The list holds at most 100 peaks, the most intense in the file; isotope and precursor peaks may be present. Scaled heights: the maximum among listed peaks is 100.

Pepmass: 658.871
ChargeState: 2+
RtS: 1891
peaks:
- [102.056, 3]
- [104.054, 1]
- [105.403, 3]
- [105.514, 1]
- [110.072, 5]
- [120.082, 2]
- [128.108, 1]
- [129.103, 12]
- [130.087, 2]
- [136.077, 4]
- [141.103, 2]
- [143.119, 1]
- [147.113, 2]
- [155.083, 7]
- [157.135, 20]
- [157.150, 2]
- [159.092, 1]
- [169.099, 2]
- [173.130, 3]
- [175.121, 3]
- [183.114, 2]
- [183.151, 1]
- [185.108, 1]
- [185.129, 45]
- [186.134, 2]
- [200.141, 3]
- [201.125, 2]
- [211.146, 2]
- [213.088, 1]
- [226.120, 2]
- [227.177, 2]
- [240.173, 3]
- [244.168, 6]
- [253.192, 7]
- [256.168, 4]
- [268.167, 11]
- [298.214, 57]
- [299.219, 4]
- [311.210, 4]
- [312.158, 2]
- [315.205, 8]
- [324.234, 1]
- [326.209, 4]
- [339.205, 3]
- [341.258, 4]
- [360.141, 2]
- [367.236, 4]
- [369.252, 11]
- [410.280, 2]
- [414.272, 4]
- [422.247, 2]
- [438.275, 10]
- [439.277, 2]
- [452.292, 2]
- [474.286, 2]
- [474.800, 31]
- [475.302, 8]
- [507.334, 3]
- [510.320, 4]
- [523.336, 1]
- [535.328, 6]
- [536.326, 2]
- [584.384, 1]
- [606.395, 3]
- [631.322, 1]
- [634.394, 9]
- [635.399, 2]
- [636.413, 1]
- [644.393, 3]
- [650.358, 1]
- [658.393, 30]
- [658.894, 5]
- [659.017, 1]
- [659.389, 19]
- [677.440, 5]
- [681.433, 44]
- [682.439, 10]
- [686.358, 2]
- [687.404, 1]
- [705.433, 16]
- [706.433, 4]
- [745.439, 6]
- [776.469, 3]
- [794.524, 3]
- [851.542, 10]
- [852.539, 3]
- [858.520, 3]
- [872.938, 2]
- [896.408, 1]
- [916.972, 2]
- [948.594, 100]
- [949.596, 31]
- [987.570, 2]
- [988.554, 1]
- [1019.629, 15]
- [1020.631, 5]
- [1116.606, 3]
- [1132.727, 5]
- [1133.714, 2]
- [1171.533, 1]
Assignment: VTEEITGIWIR
Match confidence: 0.90
Mods: none; Formula: C60H97N15O18; Theoretical neutral mass: 1315.7136 Da; Explained intensity: 5%; Taxon: Acididesulfobacillus acetoxydans; Order taken from the database: V1-T2, G7-I8, W9-I10
Ions assigned: 102.056 (imm E), 159.092 (imm W), 173.130 (a2), 175.121 (y1), 183.114 (b2-H2O), 201.125 (b2), 312.158 (b3-H2O), 474.286 (y3), 644.393 (y5), 650.358 (parent-NH3++), 745.439 (y6), 858.520 (y7), 987.570 (y8), 1116.606 (y9)
Likely interfering peptide: ALLAPGLPGIVAPK, charge 2, m/z 658.92; its peaks: 147.113 (y1), 185.129 (b2), 244.168 (y2), 298.214 (b3), 315.205 (y3), 369.252 (b4), 414.272 (y4), 584.384 (y6), 636.413 (b7), 681.433 (y7), 794.524 (y8), 851.542 (y9), 948.594 (y10), 1019.629 (y11)

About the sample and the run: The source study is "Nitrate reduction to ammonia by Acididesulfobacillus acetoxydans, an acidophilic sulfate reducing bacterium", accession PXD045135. The sample comes from Acididesulfobacillus acetoxydans. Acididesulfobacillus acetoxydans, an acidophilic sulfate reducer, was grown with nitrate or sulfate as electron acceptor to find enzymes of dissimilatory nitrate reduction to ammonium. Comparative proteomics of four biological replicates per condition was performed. Sample details: strain: DSM 29876; material: cells; medium: anoxic basal medium with glycerol and yeast extract; time: mid-exponential phase; treatment: nitrate as electron acceptor (20 mM nitrate). The proteins underwent trypsin digestion. Tandem mass spectra were obtained on Orbitrap Exploris 480 by means of HCD fragmentation.